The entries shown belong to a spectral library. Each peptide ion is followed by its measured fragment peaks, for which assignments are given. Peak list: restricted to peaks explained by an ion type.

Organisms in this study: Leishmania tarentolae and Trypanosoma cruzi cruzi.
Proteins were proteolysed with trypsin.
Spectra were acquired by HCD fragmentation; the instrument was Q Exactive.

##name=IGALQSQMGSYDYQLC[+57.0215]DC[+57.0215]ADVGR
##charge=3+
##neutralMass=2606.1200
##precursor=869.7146
Ion m/z	intensity [%]	Annotation
216.098	11.8	internal QS
223.106	6.5	internal SY-CO
232.141	63.5	y_2
242.150	45.4	b_3
251.103	28.4	internal SY
274.123	10.5	internal LC[+57.0215]
276.064	9.9	internal C[+57.0215]D
279.098	26.2	internal YD
292.129	31.2	internal YQ
327.240	6.4	a_4
331.208	58.3	y_3
355.234	12.7	b_4
366.133	12.0	internal SYD
370.210	9.5	internal GALQ
423.152	9.8	internal GSYD
446.235	31.8	y_4
455.297	6.7	a_5
466.269	8.4	b_5-NH3
483.293	18.5	b_5
517.272	17.5	y_5
677.302	41.5	y_6
698.378	10.5	b_7
792.330	60.4	y_7
829.426	12.9	b_8
952.359	100.0	y_8
973.481	13.3	b_10
1065.445	95.9	y_9
1176.483	17.1	y_10-NH3
1193.505	23.3	y_10
1251.568	47.7	b_12
Reliability: high, 99%

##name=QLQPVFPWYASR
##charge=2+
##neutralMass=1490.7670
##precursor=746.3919
Ion m/z	intensity [%]	Annotation
120.081	6.3	Imm-F
169.134	19.0	internal PV-CO
175.119	4.4	y_1
197.129	33.3	internal PV
214.155	26.8	a_2
224.139	25.0	b_2-H2O
225.123	13.9	b_2-NH3
242.150	23.7	b_2
245.124	1.0	y_2-NH3
256.145	1.5	internal PW-CO
262.152	2.0	y_2
284.140	1.8	internal PW
325.186	3.2	internal QPV
333.188	5.2	y_3
344.196	4.2	internal PVF
352.198	22.6	b_3-H2O
353.181	16.4	b_3-NH3
370.208	22.8	b_3
390.195	1.5	y_6++
447.201	1.6	internal PWY
450.234	2.3	b_4-NH3
463.729	1.6	y_7++
496.252	3.5	y_4
518.239	1.1	internal PWYA
548.317	1.3	b_5-H2O
549.303	2.4	b_5-NH3
616.815	4.8	y_10-H2O++
682.330	3.1	y_5
737.385	2.5	prec-H2O++
762.362	2.4	y_6-NH3
779.384	39.7	y_6
909.422	1.3	y_7-NH3
926.452	20.9	y_7
1025.519	6.1	y_8
1104.569	1.3	y_9-H2O
1105.546	2.5	y_9-NH3
1122.574	100.0	y_9
1232.620	1.6	y_10-H2O
1233.609	5.0	y_10-NH3
1250.632	14.6	y_10
Reliability: high, 99%

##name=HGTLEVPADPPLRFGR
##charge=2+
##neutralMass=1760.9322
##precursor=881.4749
Ion m/z	intensity [%]	Annotation
157.108	2.0	y_1-H2O
175.119	3.1	y_1
195.088	7.8	b_2
284.123	2.0	internal PAD
296.135	5.6	b_3
344.182	1.6	internal TLE
379.210	1.4	y_3
391.209	2.0	b_4-H2O
409.219	4.9	b_4
510.267	1.2	a_5
520.251	3.8	b_5-H2O
538.262	14.2	b_5
609.336	7.6	a_6
619.321	5.7	b_6-H2O
637.331	34.4	b_6
734.389	1.4	b_7
825.473	12.9	y_7-NH3
842.499	100.0	y_7
872.467	1.1	prec-H2O++
872.972	1.9	prec-H2O++ 13C
902.435	4.7	b_9-H2O
920.447	61.7	b_9
1125.615	5.6	y_10
1224.678	1.4	y_11
Reliability: high, 99%